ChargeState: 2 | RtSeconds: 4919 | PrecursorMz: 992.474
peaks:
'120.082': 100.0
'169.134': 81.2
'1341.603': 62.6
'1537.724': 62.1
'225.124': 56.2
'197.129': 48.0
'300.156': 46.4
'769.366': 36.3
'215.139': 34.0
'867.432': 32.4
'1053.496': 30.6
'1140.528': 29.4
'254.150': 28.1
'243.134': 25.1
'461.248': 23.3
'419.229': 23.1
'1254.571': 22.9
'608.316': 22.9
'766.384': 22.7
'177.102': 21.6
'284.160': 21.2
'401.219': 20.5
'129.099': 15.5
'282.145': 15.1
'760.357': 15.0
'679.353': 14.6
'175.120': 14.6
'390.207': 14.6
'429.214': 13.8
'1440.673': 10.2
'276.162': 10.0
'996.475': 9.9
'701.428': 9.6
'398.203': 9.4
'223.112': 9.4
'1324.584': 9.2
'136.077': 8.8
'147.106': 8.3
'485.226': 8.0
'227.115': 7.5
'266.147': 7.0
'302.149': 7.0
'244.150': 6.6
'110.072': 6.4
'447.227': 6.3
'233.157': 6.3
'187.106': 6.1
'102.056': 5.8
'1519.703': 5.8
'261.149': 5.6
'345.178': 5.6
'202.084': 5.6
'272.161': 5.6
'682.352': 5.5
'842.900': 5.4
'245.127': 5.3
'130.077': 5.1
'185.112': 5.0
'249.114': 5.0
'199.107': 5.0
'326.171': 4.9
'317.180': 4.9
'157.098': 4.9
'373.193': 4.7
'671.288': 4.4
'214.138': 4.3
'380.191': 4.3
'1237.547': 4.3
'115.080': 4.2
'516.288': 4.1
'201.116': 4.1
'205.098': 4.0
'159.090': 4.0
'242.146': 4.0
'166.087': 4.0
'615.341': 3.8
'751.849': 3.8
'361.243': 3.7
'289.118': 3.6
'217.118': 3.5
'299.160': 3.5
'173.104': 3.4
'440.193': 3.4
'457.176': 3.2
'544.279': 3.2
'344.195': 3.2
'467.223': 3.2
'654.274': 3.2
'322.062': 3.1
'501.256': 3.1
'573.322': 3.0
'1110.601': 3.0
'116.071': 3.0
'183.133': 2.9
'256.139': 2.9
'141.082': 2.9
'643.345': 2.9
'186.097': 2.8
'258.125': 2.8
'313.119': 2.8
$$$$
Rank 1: ELGFPVSNSGETSAFANTR
Match confidence: 99%
Next best: none close
Mods: none | Theoretical neutral mass: 1982.9334 Da | Matched intensity: 77% | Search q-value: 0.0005 | Measured neutral mass: 1982.933 Da | Residues whose order the peaks leave open: E1-L2, N17-T18
Matched peaks:
ion	m/z
a1	102.056
imm(F)	120.082
int. PV-CO	169.134
y1	175.120
int. GF-CO	177.102
int. VS	187.106
int. PV	197.129
int. SN	202.084
int. GF	205.098
a2	215.139
b2-H2O	225.124
b2	243.134
int. FP	245.127
a3	272.161
b3-H2O	282.145
int. PVS	284.160
b3	300.156
int. GFP	302.149
int. FPV	344.195
y3	390.207
int. PVSN	398.203
int. GFPV	401.219
a4	419.229
b4-H2O	429.214
b4	447.227
y4	461.248
b5	544.279
y5	608.316
b6	643.345
y6	679.353
y15-H2O++	760.357
y7	766.384
y15++	769.366
y16++	842.900
y8	867.432
y9	996.475
y10	1053.496
y11	1140.528
y12-NH3	1237.547
y12	1254.571
y13-NH3	1324.584
y13	1341.603
y14	1440.673
y15-H2O	1519.703
y15	1537.724

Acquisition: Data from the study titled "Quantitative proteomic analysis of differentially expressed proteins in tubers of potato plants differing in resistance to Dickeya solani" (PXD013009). The sample comes from Solanum tuberosum. Experimental condition: material: tuber tissue. Peptides were generated by digestion with trypsin. Data acquired on Q Exactive.